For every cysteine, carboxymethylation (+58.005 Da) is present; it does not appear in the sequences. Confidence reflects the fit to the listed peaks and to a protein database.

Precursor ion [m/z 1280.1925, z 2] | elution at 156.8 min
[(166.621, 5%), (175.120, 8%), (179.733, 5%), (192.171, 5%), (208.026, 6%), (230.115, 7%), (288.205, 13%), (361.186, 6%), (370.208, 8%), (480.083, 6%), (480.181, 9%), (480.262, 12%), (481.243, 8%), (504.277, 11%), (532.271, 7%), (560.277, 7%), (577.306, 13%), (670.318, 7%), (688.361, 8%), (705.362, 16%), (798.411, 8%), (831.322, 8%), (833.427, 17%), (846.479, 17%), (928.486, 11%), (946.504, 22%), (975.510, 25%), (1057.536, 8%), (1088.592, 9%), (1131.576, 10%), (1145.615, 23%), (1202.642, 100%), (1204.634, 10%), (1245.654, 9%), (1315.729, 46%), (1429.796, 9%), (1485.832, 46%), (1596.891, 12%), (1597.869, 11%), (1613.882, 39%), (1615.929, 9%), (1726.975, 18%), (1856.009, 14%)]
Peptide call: YATQLQQIQGLIGGLETQLSELR
P(correct): 0.99
Alternatives: none
Elemental formula: C112H187N31O37
Error: +0.0 ppm
Explained intensity: 73%
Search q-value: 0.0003
Observed mass: 2558.370 Da
Ion assignments: 1202.642 = y(11); 1315.729 = y(12); 1485.832 = y(14); 1613.882 = y(15); 975.510 = y(8); 1145.615 = y(10); 946.504 = b(8); 1726.975 = y(16); 833.427 = b(7); 846.479 = y(7); 705.362 = b(6); 288.205 = y(2); 577.306 = b(5); 504.277 = y(4); 928.486 = b(8)-H2O; 1131.576 = b(10); 1088.592 = y(9); 1057.536 = b(9)-NH3; 370.208 = int. QLQ; 175.120 = y(1); 560.277 = b(5)-NH3; 230.115 = int. TQ

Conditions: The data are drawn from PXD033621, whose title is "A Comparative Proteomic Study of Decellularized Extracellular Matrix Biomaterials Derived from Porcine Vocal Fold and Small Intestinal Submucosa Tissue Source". The origin of the sample is Sus scrofa. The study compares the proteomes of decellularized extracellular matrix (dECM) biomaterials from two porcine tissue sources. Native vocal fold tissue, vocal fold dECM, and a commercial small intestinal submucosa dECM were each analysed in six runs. Recorded for this sample: material: vocal fold; treatment: decellularized. Enzyme: trypsin. Instrument: Orbitrap Fusion.